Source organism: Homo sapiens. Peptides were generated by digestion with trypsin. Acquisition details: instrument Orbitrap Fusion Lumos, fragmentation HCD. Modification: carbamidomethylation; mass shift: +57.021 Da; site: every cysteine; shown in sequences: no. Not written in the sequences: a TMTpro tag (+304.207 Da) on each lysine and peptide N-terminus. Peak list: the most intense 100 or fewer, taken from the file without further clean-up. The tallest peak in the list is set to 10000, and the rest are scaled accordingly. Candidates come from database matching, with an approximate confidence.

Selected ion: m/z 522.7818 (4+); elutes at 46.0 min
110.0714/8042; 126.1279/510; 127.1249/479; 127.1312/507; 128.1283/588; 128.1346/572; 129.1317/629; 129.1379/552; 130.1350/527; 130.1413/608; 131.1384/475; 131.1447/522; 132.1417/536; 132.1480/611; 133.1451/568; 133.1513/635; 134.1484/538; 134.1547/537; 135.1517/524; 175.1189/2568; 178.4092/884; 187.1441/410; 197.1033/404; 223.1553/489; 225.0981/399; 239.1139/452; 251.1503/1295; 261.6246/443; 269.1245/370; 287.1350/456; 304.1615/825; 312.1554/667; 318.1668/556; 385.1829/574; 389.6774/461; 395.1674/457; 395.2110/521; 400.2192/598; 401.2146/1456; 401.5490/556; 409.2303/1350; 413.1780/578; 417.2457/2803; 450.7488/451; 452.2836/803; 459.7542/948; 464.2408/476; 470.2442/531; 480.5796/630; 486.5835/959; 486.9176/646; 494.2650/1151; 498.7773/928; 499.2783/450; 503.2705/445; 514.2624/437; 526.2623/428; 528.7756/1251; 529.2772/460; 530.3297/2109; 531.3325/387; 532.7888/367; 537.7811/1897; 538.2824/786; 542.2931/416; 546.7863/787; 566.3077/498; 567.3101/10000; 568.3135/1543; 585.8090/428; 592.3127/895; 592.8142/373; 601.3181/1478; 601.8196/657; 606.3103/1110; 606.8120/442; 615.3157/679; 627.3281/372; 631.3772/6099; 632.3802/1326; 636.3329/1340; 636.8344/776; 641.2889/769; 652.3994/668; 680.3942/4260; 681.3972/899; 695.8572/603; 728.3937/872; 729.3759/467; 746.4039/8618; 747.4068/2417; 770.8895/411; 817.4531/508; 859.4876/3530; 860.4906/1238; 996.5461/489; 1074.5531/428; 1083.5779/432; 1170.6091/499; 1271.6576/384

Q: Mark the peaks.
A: 110.0714 (Imm-H), 126.1279 (tag reporter), 127.1249 (tag reporter), 127.1312 (tag reporter), 128.1283 (tag reporter), 128.1346 (tag reporter), 129.1317 (tag reporter), 129.1379 (tag reporter), 130.1350 (tag reporter), 130.1413 (tag reporter), 131.1384 (tag reporter), 131.1447 (tag reporter), 132.1417 (tag reporter), 132.1480 (tag reporter), 133.1451 (tag reporter), 133.1513 (tag reporter), 134.1484 (tag reporter), 134.1547 (tag reporter), 135.1517 (tag reporter), 175.1189 (y1), 197.1033 (internal SH-CO), 223.1553 (internal LH-CO), 225.0981 (internal SH), 239.1139 (internal HT), 251.1503 (internal LH), 287.1350 (y2-NH3), 304.1615 (y2), 400.2192 (y3-NH3), 409.2303 (b4++), 413.1780 (internal HTSS), 417.2457 (y3), 450.7488 (b5-H2O++), 452.2836 (b1), 459.7542 (b5++), 470.2442 (y12+++), 486.5835 (b10+++), 486.9176 (b10+++ isotope), 494.2650 (b6-H2O++), 498.7773 (y8++), 499.2783 (y8++ isotope), 503.2705 (b6++), 530.3297 (y4), 531.3325 (y4 isotope), 537.7811 (b7-H2O++), 538.2824 (b7-H2O++ isotope), 542.2931 (y9++), 546.7863 (b7++), 567.3101 (b2), 568.3135 (b2 isotope), 585.8090 (y10++), 606.3103 (b8-H2O++), 606.8120 (b8-H2O++ isotope), 615.3157 (b8++), 627.3281 (y11-H2O++), 631.3772 (y5), 632.3802 (y5 isotope), 636.3329 (y11++), 636.8344 (y11++ isotope), 652.3994 (a3), 680.3942 (b3), 681.3972 (b3 isotope), 695.8572 (y12-H2O++), 728.3937 (y6-H2O), 729.3759 (b10++), 746.4039 (y6), 747.4068 (y6 isotope), 770.8895 (b11-H2O++), 817.4531 (b4), 859.4876 (y7), 860.4906 (y7 isotope), 996.5461 (y8), 1074.5531 (b7-H2O), 1083.5779 (y9), 1170.6091 (y10), 1271.6576 (y11)

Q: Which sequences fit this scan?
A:
  FDLHTSSHLDTLLER, probability 0.99

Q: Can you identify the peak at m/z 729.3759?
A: You are looking at b10++ at m/z 729.3759, which corresponds to the first 10 residues (FDLHTSSHLD), charge 2+.

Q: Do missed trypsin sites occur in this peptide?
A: No missed cleavages.

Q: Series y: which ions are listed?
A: y1, y2, y3, y4, y5, y6, y7, y8, y9, y10, y11 and y12.

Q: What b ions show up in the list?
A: b1, b2, b3, b4, b5, b6, b7, b8 and b10.